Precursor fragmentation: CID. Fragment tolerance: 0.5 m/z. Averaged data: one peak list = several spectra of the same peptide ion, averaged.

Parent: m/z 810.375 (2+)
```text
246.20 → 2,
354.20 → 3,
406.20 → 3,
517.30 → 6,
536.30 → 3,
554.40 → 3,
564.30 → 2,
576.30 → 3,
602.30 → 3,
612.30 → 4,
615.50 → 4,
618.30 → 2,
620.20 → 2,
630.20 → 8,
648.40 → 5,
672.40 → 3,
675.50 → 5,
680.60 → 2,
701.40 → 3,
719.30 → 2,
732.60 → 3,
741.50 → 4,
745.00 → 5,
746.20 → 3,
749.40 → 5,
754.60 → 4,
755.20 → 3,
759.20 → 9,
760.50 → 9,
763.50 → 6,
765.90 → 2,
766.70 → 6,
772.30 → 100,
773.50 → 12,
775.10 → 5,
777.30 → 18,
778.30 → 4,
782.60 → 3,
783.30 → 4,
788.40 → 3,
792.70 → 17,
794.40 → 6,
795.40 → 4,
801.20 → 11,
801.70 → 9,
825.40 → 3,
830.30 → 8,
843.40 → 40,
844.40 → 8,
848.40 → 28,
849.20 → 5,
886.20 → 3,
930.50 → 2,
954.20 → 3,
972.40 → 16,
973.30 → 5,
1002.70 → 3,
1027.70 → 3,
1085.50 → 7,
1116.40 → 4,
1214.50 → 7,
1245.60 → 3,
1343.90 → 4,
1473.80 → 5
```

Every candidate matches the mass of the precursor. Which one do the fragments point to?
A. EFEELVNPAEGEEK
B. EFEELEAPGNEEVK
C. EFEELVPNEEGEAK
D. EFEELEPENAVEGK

Best fit: B
Compare the matched b and y ions: 10 for A, 19 for B, 10 for C and 11 for D.

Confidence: almost certain
Explained peaks:
246.20 → y2
406.20 → b3
517.30 → b4-H2O
618.30 → y5
620.20 → a5
630.20 → b5-H2O
648.40 → b5
672.40 → y12^2
675.50 → y6
749.40 → a6
759.20 → b6-H2O
772.30 → y7
777.30 → b6
778.30 → b6 iso1
801.20 → precursor-H2O^2
825.40 → y8-H2O
830.30 → b7-H2O
843.40 → y8
844.40 → y8 iso1
848.40 → b7
972.40 → y9
973.30 → y9 iso1
1085.50 → y10
1116.40 → b10
1214.50 → y11
1245.60 → b11